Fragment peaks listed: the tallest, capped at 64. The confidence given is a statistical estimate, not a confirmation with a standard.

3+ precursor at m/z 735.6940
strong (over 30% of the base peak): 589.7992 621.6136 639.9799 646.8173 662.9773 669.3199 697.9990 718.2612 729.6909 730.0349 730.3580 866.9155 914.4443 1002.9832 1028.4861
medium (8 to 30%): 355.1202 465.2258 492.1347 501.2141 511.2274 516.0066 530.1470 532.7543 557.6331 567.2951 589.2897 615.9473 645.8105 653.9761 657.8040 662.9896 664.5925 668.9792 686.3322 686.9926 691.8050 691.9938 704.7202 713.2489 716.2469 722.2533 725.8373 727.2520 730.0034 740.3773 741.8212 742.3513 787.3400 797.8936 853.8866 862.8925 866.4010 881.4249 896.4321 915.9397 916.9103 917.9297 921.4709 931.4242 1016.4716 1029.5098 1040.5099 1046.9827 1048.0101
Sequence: ISSSVHQTSLHNSDTEHVVK, 55%; alternatively anything else, 45%
Peak labels: {"729.6909": "p-H2O^3+", "730.0349": "p-NH3^3+", "797.8936": "y14^2+", "853.8866": "b16-NH3^2+", "896.4321": "y8-H2O", "914.4443": "y8", "1002.9832": "y18^2+", "1028.4861": "y9"}

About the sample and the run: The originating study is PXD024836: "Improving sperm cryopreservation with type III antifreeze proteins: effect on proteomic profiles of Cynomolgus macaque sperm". Recorded for this sample: organism: Macaca fascicularis; material: sperm. Protease: trypsin. Spectrometer: timsTOF Pro.